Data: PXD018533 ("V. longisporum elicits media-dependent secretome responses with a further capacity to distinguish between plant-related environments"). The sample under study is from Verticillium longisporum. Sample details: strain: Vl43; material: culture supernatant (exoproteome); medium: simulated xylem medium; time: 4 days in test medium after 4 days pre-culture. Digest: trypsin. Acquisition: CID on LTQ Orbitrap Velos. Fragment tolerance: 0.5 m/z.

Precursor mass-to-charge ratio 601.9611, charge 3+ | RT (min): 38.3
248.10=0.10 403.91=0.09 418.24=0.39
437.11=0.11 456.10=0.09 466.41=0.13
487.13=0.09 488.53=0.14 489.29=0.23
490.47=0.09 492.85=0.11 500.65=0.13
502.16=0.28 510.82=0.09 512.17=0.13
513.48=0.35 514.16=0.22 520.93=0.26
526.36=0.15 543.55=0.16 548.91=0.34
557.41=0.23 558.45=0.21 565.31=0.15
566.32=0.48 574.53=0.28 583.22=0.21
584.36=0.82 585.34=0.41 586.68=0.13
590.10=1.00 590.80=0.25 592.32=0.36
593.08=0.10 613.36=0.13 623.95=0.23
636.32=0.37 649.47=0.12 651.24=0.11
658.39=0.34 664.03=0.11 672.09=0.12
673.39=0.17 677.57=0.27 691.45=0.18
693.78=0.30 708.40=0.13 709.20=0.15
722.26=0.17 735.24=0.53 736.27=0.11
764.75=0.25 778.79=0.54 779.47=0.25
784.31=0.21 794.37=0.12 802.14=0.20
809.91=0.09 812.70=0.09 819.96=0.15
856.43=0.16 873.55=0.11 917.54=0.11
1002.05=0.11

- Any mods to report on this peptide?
  Negative.

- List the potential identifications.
  IYTGTTAANFQFAGEGR [0.99]

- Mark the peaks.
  [(584.36, "y11^2"), (418.24, "y4"), (636.32, "y6"), (513.48, "y9^2"), (548.91, "y10^2"), (658.39, "b12^2"), (520.93, "b10^2"), (779.47, "b8"), (489.29, "y5"), (708.40, "b7"), (649.47, "b12-H2O^2"), (490.47, "y5 iso1")]

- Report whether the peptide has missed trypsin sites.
  Count: 0.

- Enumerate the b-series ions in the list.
  b7, b8, b10 and b12.

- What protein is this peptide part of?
  Gluconolactonase like protein (HYQ45_004101, A0A8I3AUL3), residues 363 to 379 (other genes whose proteins hold it: 1).